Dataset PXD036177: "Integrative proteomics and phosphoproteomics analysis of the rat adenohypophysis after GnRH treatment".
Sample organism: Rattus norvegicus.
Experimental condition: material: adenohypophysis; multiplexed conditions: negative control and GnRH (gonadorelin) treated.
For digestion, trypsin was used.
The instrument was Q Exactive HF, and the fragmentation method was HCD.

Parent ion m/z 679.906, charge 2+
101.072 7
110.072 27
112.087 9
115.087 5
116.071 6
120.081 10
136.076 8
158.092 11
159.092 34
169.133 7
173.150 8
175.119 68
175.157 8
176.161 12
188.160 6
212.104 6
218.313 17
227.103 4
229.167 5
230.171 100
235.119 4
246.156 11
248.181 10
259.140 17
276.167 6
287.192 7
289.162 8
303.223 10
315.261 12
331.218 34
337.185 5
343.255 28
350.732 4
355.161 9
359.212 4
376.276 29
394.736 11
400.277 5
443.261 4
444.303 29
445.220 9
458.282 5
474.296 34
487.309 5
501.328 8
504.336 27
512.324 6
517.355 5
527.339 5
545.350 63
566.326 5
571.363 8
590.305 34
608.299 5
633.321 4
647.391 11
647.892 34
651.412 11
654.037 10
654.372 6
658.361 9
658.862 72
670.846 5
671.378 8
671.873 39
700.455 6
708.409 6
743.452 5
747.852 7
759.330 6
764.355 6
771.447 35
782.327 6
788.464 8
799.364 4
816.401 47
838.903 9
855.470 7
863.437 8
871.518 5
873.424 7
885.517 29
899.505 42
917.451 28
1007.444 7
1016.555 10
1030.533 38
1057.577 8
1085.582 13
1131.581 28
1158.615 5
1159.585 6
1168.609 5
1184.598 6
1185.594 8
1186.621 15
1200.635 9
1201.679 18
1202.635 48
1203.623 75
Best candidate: (+229.16)-IMPHFQK(+229.16) - 99%
Modified residues: a TMT 6/10/11-plex tag on the N-terminus and a TMT 6/10/11-plex tag on K7
Chemical formula: C58[13C]8H105N13[15N]2O13S
Calculated monoisotopic mass: 1357.7946 Da
Matched intensity: 22%
Bond coverage: 6 of 6
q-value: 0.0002
Neutral mass: 1357.797 Da
Order taken from the database: none
Peak identities: 376.276 is y1 | 504.336 is y2 | 788.464 is y4 | 394.736 is y4^2 | 885.517 is y5 | 443.261 is y5^2 | 1016.555 is y6 | 343.255 is b1 | 474.296 is b2 | 708.409 is b4 | 855.470 is b5 | 487.309 is y2-17 | 315.261 is a1 | 101.072 is Q immonium | 110.072 is H immonium | 120.081 is F immonium | 230.171 is intact tag